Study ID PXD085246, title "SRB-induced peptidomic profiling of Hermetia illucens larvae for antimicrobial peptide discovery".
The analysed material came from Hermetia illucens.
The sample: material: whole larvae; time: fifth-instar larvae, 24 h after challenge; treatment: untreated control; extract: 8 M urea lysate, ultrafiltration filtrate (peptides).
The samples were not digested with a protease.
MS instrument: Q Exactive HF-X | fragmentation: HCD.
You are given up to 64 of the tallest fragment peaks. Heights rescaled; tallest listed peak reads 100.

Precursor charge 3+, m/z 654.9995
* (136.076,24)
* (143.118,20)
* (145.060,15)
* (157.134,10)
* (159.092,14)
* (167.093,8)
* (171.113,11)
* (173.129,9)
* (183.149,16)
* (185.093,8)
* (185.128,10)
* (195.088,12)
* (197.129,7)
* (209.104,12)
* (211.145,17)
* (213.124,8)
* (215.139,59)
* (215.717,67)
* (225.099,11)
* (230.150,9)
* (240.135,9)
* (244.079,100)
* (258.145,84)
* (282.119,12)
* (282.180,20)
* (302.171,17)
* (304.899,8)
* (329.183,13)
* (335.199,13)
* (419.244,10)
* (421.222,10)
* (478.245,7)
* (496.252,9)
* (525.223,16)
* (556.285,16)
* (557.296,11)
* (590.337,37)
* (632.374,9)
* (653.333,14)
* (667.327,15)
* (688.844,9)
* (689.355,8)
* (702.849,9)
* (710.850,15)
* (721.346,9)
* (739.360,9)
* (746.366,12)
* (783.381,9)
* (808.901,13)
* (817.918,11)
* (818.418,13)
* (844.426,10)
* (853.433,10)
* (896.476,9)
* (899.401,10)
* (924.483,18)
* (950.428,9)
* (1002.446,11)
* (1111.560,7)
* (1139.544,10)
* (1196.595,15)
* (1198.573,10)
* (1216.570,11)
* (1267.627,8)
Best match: SGIAPLAHGYSGLGWGHSPV (90%)
Molecular formula: C90H131N25O25
Calculated mass: 1961.9748 Da
Error: +1.0 ppm
Explained intensity: 42%
Bond coverage: 9 of 19
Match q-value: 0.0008
Source protein: Cuticle protein 16.5 (HERILL_LOCUS4016, A0A7R8YQW3)
Protein positions: 17-36
Peak labels: Imm-Y at 136.076, b2 at 145.060, Imm-W at 159.092, y2-H2O at 197.129, y2 at 215.139, a3 at 230.150, b3-H2O at 240.135, b3 at 258.145, int(GHS) at 282.119, int(IAP) at 282.180, y3 at 302.171, b4 at 329.183, int(PLAH) at 419.244, y4-H2O at 421.222, y5-H2O at 478.245, y5 at 496.252, b12++ at 556.285, y7-H2O at 721.346, y7 at 739.360, y16-H2O++ at 808.901, y16++ at 817.918, y16++ isotope at 818.418, y17-H2O++ at 844.426, y17++ at 853.433, b12 at 1111.560, y12-H2O at 1198.573, y12 at 1216.570